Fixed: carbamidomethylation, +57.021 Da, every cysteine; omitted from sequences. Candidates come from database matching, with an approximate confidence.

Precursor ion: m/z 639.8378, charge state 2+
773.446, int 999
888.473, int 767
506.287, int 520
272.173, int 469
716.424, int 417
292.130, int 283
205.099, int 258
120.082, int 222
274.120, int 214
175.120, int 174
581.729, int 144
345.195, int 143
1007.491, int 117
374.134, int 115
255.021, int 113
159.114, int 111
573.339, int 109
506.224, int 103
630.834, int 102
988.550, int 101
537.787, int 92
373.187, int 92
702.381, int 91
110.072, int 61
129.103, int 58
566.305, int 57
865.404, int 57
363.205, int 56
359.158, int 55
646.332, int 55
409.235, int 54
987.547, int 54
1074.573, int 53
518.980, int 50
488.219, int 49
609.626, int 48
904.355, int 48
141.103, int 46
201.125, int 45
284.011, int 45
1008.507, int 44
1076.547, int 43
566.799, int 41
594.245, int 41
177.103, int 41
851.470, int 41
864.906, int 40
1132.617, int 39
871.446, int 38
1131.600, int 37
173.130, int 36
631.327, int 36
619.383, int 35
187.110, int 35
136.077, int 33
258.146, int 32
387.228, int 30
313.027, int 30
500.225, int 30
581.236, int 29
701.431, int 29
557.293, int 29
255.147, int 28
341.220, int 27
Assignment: FGSVDGPLPHPR
Posterior probability: 99%
Formula: C58H87N17O16 | Calculated mass: 1277.6517 Da | Precursor error: +7.3 ppm | Share of listed intensity explained: 75% | Bonds covered: 10 of 11 | Protein's organism: Homo sapiens | Measured neutral mass: 1277.661 Da
Peak assignments:
110.072 → imm. H
120.082 → imm. F
159.114 → SV-CO internal
175.120 → y1+
177.103 → a2+
187.110 → SV internal
205.099 → b2+
255.147 → y2-NH3+
272.173 → y2+
274.120 → b3-H2O+
292.130 → b3+
359.158 → GSVD internal
373.187 → b4-H2O+
387.228 → y7++
409.235 → y3+
488.219 → b5-H2O+
506.224 → b5+
506.287 → y4+
537.787 → y10++
557.293 → y11-H2O++
566.305 → y11++
630.834 → prec-H2O++
631.327 → prec-NH3++
716.424 → y6+
773.446 → y7+
871.446 → y8-NH3+
888.473 → y8+
987.547 → y9+
1007.491 → b10+
1074.573 → y10+
1131.600 → y11+

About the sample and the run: Origin (species): Homo sapiens. Peptides were fragmented with HCD.